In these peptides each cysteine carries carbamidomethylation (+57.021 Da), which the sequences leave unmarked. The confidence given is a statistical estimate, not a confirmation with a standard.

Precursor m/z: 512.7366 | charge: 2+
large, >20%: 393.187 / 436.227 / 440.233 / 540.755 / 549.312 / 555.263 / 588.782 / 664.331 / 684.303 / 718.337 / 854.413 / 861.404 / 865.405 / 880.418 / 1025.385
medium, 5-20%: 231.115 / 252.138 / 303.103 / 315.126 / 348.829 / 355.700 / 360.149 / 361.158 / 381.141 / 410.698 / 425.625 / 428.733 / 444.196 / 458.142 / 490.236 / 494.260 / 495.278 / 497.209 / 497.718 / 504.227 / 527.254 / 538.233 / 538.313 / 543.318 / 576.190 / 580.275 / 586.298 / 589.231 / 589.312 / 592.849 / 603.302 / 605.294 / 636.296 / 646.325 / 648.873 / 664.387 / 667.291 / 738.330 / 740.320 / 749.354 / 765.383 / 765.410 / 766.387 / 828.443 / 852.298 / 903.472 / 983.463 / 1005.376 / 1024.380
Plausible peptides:
  GSDTDLFNR	99%
PTMs: none
Formula: C42H65N13O17
Calculated mass: 1023.4621 Da
Precursor error: -3.4 ppm
Share of listed intensity explained: 27%
From protein: Aminopeptidase N (pepN, P37893)
Organism: Caulobacter vibrioides
Measured neutral mass: 1023.459 Da
Residues the ladder does not order: G1-S2, F7-R9
What each peak is: 436.227: y3 | 458.142: b5-18 | 504.227: prec-17(2+) | 549.312: y4 | 589.231: b6 | 646.325: y5-18 | 664.331: y5 | 765.383: y6 | 880.418: y7

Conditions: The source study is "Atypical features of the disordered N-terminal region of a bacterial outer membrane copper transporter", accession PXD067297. The biological source of the sample is Caulobacter vibrioides NA1000. Protease for the digest: trypsin. The instrument was timsTOF Pro.